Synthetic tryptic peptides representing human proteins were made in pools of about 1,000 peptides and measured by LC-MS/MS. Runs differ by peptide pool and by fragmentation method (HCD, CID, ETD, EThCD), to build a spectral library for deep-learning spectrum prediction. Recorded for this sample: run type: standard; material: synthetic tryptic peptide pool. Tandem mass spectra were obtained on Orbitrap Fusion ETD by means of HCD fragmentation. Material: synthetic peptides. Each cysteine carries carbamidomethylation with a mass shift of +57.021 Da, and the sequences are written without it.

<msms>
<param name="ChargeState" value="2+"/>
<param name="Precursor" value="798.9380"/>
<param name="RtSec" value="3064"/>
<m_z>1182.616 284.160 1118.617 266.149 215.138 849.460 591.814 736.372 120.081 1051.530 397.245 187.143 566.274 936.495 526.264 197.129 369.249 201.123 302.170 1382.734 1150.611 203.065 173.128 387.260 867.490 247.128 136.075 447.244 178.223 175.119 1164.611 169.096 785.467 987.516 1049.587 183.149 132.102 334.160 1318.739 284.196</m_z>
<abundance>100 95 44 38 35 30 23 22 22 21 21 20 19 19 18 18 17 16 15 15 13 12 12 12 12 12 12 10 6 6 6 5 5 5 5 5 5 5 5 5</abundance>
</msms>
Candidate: ITSLPAM(+15.99)HLGLLSDL (confident)
PTMs: oxidation on M7
Calculated mass: 1595.8593 Da
Mass error: +1.4 ppm
Matched intensity: 67%
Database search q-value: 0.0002
Neutral mass: 1595.861 Da
Cleavage: one end was not made by the enzyme
Assignments: {"1182.616": "y11", "284.160": "b3-H2O", "1118.617": "y11-CH4SO", "215.138": "b2", "591.814": "y11^2", "397.245": "b4-H2O", "187.143": "a2", "566.274": "int(PAM(+15.99)HL)", "197.129": "b2-H2O", "201.123": "int(SL)", "302.170": "b3", "1382.734": "y13", "203.065": "int(SD)", "173.128": "int(SL-CO)", "867.490": "y8", "247.128": "y2", "447.244": "y4", "1164.611": "y11-H2O", "169.096": "int(PA)", "132.102": "y1", "334.160": "y3", "1318.739": "y13-CH4SO", "284.196": "int(LGL)"}